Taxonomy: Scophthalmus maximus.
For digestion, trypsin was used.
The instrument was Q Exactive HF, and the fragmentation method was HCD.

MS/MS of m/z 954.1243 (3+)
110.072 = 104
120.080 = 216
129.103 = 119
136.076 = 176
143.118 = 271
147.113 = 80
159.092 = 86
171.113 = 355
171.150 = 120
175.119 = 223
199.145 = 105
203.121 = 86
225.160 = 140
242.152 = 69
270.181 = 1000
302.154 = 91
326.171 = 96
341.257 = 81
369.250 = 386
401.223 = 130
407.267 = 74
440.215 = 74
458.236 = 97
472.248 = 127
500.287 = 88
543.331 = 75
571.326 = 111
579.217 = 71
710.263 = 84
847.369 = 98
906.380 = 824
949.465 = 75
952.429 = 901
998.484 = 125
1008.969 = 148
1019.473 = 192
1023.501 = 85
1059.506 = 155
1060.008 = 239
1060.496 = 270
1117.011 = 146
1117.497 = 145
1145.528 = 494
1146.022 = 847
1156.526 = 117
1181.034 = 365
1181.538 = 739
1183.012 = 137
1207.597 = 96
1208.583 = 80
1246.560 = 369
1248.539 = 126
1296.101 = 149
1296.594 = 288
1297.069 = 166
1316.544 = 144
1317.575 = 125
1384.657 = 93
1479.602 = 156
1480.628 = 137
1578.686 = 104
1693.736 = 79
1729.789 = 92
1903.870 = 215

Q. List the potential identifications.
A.
1) GIVVMAGDTLPIDVYC(cam)HLPVMC(cam)EDR (99%)

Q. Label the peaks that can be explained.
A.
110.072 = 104 immonium H
120.080 = 216 ?
129.103 = 119 ?
136.076 = 176 immonium Y
143.118 = 271 a2
147.113 = 80 ?
159.092 = 86 ?
171.113 = 355 b2
171.150 = 120 internal-VV-CO
175.119 = 223 y1
199.145 = 105 internal-VV
203.121 = 86 ?
225.160 = 140 ?
242.152 = 69 ?
270.181 = 1000 b3
302.154 = 91 internal-VMA
326.171 = 96 internal-PID
341.257 = 81 a4
369.250 = 386 b4
401.223 = 130 internal-VVMA
407.267 = 74 ?
440.215 = 74 ?
458.236 = 97 ?
472.248 = 127 ?
500.287 = 88 b5
543.331 = 75 a6
571.326 = 111 b6
579.217 = 71 y4
710.263 = 84 y5
847.369 = 98 y13++
906.380 = 824 y7
949.465 = 75 ?
952.429 = 901 y15++
998.484 = 125 ?
1008.969 = 148 y16++
1019.473 = 192 y8
1023.501 = 85 ?
1059.506 = 155 y17++
1060.008 = 239 y17++ 13C
1060.496 = 270 ?
1117.011 = 146 y18++
1117.497 = 145 ?
1145.528 = 494 y19++
1146.022 = 847 y19++ 13C
1156.526 = 117 y9
1181.034 = 365 y20++
1181.538 = 739 y20++ 13C
1183.012 = 137 ?
1207.597 = 96 ?
1208.583 = 80 ?
1246.560 = 369 y21++
1248.539 = 126 ?
1296.101 = 149 y22++
1296.594 = 288 y22++ 13C
1297.069 = 166 ?
1316.544 = 144 y10
1317.575 = 125 ?
1384.657 = 93 ?
1479.602 = 156 y11
1480.628 = 137 ?
1578.686 = 104 y12
1693.736 = 79 y13
1729.789 = 92 ?
1903.870 = 215 y15

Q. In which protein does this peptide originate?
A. H/ACA ribonucleoprotein complex subunit 2 (F2P81_024774, A0A2U9B765), residues 80 to 104.

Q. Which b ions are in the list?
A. b2, b3, b4, b5 and b6.